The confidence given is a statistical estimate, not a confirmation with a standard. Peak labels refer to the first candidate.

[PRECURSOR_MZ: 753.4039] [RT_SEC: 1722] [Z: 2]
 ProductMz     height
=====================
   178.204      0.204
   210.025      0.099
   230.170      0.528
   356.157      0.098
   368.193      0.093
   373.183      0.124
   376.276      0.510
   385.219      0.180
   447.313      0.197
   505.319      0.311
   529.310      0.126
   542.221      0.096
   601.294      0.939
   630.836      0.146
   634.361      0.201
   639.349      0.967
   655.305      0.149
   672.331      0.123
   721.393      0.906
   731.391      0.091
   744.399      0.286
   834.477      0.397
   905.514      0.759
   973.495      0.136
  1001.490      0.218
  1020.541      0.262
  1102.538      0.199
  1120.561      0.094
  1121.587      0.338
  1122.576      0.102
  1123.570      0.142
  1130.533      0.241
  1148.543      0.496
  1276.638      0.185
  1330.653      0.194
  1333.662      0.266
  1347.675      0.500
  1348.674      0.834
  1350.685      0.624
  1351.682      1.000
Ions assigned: 376.276 [y1 +K[TMT6plex]], 505.319 [y2 +E], 634.361 [y3 +E], 721.393 [y4 +S], 834.477 [y5 +I], 905.514 [y6 +A], 1020.541 [y7 +D], 1121.587 [y8 +T], 639.349 [y9²⁺ +R], 385.219 [b3 +IDR], 601.294 [b5 +TD], 672.331 [b6 +A], 1001.490 [b9 +ISE], 1130.533 [b10 +E], 630.836 [y9-NH3²⁺], 368.193 [b3-NH3], 655.305 [b6-NH3], 973.495 [a9], 1102.538 [a10], 744.399 [precursor-H2O²⁺], 373.183 [int. DRT], 230.170 [cleaved tag]
Matches:
1. IDRTDAISEEK[TMT6plex] (confident, 99%)
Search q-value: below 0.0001
Observed mass: 1504.793 Da
Residues whose order the peaks leave open: I1-D2

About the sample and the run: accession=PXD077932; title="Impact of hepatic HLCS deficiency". The sample originates from Mus musculus. Conditions of this sample: run type: fraction series; material: liver; genotype: Hlcs floxed; time: 24 h fasted; tmt mix: eGFP-injected control and iCre-injected Hlcs liver knockout; fraction: 17. The protease here was trypsin. Fragmentation was carried out by HCD, with Orbitrap Fusion Lumos as the instrument.